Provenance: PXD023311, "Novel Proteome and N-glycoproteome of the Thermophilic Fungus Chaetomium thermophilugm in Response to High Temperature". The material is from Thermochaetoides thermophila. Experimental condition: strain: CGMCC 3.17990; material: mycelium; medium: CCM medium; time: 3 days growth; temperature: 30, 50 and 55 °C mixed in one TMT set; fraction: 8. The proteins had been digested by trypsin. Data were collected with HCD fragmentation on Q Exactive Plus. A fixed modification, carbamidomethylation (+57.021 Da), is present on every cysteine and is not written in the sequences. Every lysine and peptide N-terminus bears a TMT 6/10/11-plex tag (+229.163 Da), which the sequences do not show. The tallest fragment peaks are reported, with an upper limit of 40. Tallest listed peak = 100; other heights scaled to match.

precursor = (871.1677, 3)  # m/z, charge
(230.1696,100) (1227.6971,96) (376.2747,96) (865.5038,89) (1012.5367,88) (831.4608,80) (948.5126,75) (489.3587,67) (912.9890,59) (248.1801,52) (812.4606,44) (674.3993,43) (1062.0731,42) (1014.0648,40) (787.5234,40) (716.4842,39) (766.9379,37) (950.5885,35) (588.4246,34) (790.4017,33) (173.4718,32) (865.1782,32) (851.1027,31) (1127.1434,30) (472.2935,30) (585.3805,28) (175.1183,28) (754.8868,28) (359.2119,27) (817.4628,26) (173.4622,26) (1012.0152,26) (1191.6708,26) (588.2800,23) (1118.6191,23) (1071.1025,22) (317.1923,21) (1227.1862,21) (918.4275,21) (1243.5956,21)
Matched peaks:
376.2747  y1
489.3587  y2
588.4246  y3
716.4842  y4
787.5234  y5
950.5885  y6
1014.0648  y13^2
1127.1434  y15^2
359.2119  b1
472.2935  b2
585.3805  b3
674.3993  b7^2
766.9379  b9^2
831.4608  b10^2
912.9890  b11^2
948.5126  b12^2
1012.5367  b13^2
1062.0731  b14^2
1118.6191  b15^2
230.1696  intact tag
Leading candidate: ELIFKEEGQEYAQVIK
Assignment confidence: confident, 99%
Modified residues: only the fixed ones | Chemical formula: C112[13C]12H198N23[15N]3O34 | Mass error: -2.5 ppm | Matched intensity: 59% | Cleavages seen: 11 of 15 | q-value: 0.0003 | Organism: Chaetomium thermophilum | Order taken from the database: F4-E7, G8-Q9